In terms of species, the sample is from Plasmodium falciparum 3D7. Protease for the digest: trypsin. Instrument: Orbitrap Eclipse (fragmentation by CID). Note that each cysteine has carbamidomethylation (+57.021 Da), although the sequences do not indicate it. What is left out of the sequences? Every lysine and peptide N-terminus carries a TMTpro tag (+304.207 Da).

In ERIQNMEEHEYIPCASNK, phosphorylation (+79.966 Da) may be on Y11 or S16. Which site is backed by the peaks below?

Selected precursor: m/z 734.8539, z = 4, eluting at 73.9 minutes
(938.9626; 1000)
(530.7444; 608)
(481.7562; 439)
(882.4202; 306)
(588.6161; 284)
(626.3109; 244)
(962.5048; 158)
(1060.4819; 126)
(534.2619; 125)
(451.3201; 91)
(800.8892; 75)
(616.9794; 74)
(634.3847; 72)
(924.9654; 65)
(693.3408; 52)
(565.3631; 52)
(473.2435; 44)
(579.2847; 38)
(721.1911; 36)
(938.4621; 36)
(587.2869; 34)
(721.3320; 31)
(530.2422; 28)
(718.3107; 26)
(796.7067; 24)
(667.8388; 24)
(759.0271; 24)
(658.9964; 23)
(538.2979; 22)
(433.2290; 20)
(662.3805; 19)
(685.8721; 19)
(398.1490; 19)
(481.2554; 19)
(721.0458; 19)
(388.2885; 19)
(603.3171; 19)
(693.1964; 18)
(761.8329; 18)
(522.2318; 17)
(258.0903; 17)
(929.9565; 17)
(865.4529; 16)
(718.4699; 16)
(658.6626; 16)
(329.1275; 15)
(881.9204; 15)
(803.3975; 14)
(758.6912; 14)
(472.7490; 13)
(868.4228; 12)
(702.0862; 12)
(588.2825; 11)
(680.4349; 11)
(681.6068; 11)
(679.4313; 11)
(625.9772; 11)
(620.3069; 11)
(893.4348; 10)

So it is S16: ERIQNMEEHEYIPCAS[Phospho]NK. The evidence from y6^2 at 530.7444, b11^2 at 882.4202 and b12^2 at 938.9626 fits S16 and not Y11.

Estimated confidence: 99%
Ions assigned:
y1 +K: 451.3201
y2 +N: 565.3631
y4 +AS[Phospho]: 803.3975
y6 +PC: 1060.4819
y6^2: 530.7444
y7^2 +I: 587.2869
b7^2: 603.3171
b8^2 +E: 667.8388
b10^2 +HE: 800.8892
b10^3: 534.2619
b11^2 +Y: 882.4202
b11^3: 588.6161
b12^2 +I: 938.9626
b12^3: 626.3109
b13^3 +P: 658.6626
y3-98: 634.3847
y5-98: 865.4529
y5-98^2: 433.2290
y6-98: 962.5048
y6-98^2: 481.7562
y6-17^2: 522.2318
y7-98^2: 538.2979
y12-98^2: 881.9204
b12-18^2: 929.9565
internal PC: 258.0903
internal PCA: 329.1275
b13^3 13C: 658.9964